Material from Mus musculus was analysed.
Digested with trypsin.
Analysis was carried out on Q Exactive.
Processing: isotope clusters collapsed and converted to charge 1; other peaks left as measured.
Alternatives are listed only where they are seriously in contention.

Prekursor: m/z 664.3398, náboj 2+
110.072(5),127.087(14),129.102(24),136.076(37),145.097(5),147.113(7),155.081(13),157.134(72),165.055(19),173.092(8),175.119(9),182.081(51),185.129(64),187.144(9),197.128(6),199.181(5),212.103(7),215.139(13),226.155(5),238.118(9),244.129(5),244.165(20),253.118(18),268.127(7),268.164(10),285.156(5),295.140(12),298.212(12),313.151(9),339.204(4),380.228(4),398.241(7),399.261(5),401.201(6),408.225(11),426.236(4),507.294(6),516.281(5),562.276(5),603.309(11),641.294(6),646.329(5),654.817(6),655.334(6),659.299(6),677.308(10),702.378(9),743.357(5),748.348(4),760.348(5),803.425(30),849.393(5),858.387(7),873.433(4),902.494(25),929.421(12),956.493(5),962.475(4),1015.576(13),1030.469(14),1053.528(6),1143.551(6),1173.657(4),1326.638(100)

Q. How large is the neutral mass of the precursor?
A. 1326.665 Da; that is (m/z − 1.00728) times 2.

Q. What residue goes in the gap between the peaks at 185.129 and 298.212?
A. The residue mass of leucine or isoleucine (L/I) is 113.084, which matches the gap of 113.083.

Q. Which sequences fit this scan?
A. AILTADKSSSTAY (prob. 99%)

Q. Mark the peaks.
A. 136.08 immonium Y | 157.13 a2 | 182.08 y1 | 185.13 b2 | 253.12 y2 | 298.21 b3 | 399.26 b4 | 401.20 internal-LTAD | 655.33 prec-H2O²⁺ | 743.36 y7 | 858.39 y8 | 929.42 y9 | 1030.47 y10 | 1143.55 y11